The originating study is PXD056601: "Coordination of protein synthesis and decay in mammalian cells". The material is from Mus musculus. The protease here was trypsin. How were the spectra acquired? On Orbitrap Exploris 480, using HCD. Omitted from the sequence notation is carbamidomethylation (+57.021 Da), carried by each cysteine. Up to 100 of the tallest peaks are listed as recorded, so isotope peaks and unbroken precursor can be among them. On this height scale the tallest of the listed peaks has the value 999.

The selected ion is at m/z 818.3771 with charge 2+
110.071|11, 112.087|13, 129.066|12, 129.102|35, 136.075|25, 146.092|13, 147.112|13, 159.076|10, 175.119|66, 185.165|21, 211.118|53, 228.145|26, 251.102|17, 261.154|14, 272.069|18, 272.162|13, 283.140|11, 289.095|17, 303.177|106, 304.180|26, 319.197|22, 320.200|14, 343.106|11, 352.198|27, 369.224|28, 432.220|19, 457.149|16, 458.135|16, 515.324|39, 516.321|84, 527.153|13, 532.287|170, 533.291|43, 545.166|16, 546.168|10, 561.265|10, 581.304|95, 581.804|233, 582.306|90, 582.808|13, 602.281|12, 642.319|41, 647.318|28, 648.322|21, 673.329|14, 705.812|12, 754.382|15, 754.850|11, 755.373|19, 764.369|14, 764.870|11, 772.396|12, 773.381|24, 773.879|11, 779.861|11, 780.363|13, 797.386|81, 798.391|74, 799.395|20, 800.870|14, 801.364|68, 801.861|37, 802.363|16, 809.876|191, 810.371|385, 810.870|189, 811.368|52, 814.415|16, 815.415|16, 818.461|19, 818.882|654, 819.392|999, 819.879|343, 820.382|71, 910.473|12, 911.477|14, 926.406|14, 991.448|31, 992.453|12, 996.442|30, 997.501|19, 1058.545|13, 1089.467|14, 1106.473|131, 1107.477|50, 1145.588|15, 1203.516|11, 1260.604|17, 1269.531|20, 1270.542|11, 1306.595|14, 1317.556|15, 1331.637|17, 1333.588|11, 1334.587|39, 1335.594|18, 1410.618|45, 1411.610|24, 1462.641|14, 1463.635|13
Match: QCADSFIPREEQR
Assignment confidence: confident, 99%
Mods: only the fixed ones; Elemental formula: C67H106N22O24S; Calculated mass: 1634.7471 Da; Explained intensity: 12%; Bonds covered: 7 of 12; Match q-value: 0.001; Neutral mass: 1634.740 Da; Residues the ladder does not order: Q1-C2, A3-D4, S5-I7, P8-R9
Identified fragments: 112.087 is immonium R-17; 175.119 is y1; 272.069 is b2-17; 289.095 is b2; 303.177 is y2; 304.180 is y2 M+1; 343.106 is b3-17; 432.220 is y3; 457.149 is b4-18; 458.135 is b4-17; 545.166 is b5-17; 546.168 is b5-17 M+1; 561.265 is y4; 581.304 is y9(2+); 797.386 is y6-17; 798.391 is y6-17 M+1; 799.395 is y6-17 M+2; 814.415 is y6; 815.415 is y6 M+1; 910.473 is y7-17; 911.477 is y7-17 M+1; 1333.588 is b11
Probable co-eluting peptide: TGLYNYYDDEKEK (2+), giving 147.112 is y1; 159.076 is b2; 272.162 is b3; 533.291 is y4; 648.322 is y5; 926.406 is y7; 1089.467 is y8; 1203.516 is y9